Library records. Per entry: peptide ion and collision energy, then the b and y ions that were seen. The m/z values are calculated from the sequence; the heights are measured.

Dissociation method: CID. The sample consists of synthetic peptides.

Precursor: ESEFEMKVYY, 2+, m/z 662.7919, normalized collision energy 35
217.082 [2] [b2];
345.145 [88] [y2];
346.124 [17] [b3];
444.213 [8] [y3];
490.233 [3] [y7++];
490.723 [6] [b8++];
493.193 [5] [b4];
554.755 [8] [y8++];
572.308 [85] [y4];
598.271 [2] [y9++];
622.235 [12] [b5];
703.348 [52] [y5];
753.276 [18] [b6];
832.391 [38] [y6];
881.371 [13] [b7];
979.459 [27] [y7];
980.439 [100] [b8];
1108.502 [9] [y8];
1143.503 [87] [b9]

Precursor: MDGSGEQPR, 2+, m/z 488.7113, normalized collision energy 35
175.119 [11] [y1];
247.075 [48] [b2];
272.172 [48] [y2];
293.651 [4] [y5++];
304.096 [14] [b3];
365.678 [8] [y7++];
391.128 [19] [b4];
400.230 [33] [y3];
423.191 [13] [y8++];
448.150 [2] [b5];
529.273 [26] [y4];
577.192 [6] [b6];
586.294 [77] [y5];
673.326 [19] [y6];
705.251 [17] [b7];
730.348 [100] [y7];
802.304 [7] [b8];
845.375 [38] [y8]

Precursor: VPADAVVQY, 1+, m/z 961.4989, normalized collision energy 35
310.140 [2] [y2];
383.193 [6] [b4];
409.208 [4] [y3];
454.230 [45] [b5];
508.277 [6] [y4];
553.298 [100] [b6];
579.314 [2] [y5];
652.366 [67] [b7];
694.341 [1] [y6];
780.425 [79] [b8];
862.430 [7] [y8]

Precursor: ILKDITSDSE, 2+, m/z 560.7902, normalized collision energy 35
227.175 [22] [b2];
235.092 [20] [y2];
342.718 [2] [b6++];
350.119 [7] [y3];
355.270 [7] [b3];
437.151 [21] [y4];
443.748 [3] [b8++];
447.706 [2] [y8++];
470.297 [9] [b4];
487.264 [19] [b9++];
504.248 [8] [y9++];
538.199 [65] [y5];
583.381 [61] [b5];
651.283 [4] [y6];
684.429 [46] [b6];
766.310 [19] [y7];
771.461 [20] [b7];
886.488 [37] [b8];
894.405 [100] [y8];
973.520 [25] [b9];
1007.489 [12] [y9]

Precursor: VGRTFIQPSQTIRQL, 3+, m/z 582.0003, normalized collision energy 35
260.160 [3] [y2];
313.198 [2] [b3];
337.703 [6] [b6++];
379.730 [6] [y6++];
401.732 [48] [b7++];
416.262 [11] [y3];
450.259 [3] [b8++];
471.772 [100] [y8++];
493.775 [19] [b9++];
529.346 [16] [y4];
535.801 [8] [y9++];
557.804 [13] [b10++];
561.314 [2] [b5];
608.328 [14] [b11++];
630.393 [18] [y5];
664.870 [6] [b12++];
674.398 [11] [b6];
742.920 [20] [b13++];
758.452 [16] [y6];
802.457 [58] [b7];
806.950 [29] [b14++];
845.484 [4] [y7];
942.537 [37] [y8];
986.542 [2] [b9]

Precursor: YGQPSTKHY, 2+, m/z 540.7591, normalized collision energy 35
182.081 [2] [y1];
221.092 [10] [b2];
319.140 [11] [y2];
349.151 [22] [b3];
366.687 [3] [y6++];
430.717 [3] [y7++];
446.203 [1] [b4];
447.235 [2] [y3];
450.222 [14] [b8++];
459.227 [45] [y8++];
533.235 [22] [b5];
634.283 [2] [b6];
635.315 [4] [y5];
732.367 [100] [y6];
762.378 [4] [b7];
899.437 [1] [b8];
917.448 [3] [y8]

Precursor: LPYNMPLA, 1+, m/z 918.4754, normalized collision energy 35
300.192 [11] [y3];
374.207 [3] [b3];
431.232 [6] [y4];
488.250 [15] [b4];
545.275 [2] [y5];
619.291 [100] [b5];
708.339 [4] [y6];
716.344 [5] [b6];
805.391 [14] [y7];
829.428 [25] [b7]

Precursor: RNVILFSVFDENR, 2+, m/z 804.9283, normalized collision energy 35
271.151 [1] [b2];
289.162 [20] [y2];
370.220 [2] [b3];
418.204 [51] [y3];
483.304 [5] [b4];
533.231 [4] [y4];
596.388 [10] [b5];
669.856 [1] [y11++];
680.300 [5] [y5];
726.878 [4] [y12++];
743.456 [13] [b6];
779.368 [4] [y6];
830.488 [5] [b7];
866.400 [6] [y7];
929.557 [10] [b8];
1013.469 [10] [y8];
1076.625 [10] [b9];
1126.553 [9] [y9];
1191.652 [100] [b10];
1239.637 [6] [y10];
1320.695 [29] [b11];
1338.705 [6] [y11];
1434.738 [11] [b12];
1452.748 [17] [y12]

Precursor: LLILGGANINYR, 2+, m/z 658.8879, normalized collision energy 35
227.175 [18] [b2];
338.182 [5] [y2];
340.259 [32] [b3];
452.225 [17] [y3];
453.344 [17] [b4];
489.262 [8] [y9++];
510.365 [11] [b5];
545.804 [41] [y10++];
565.309 [6] [y4];
567.386 [4] [b6];
602.346 [2] [y11++];
638.424 [9] [b7];
679.352 [16] [y5];
750.389 [8] [y6];
752.466 [3] [b8];
807.411 [37] [y7];
864.432 [100] [y8];
865.551 [29] [b9];
977.516 [48] [y9];
979.594 [4] [b10];
1090.600 [10] [y10];
1142.657 [3] [b11]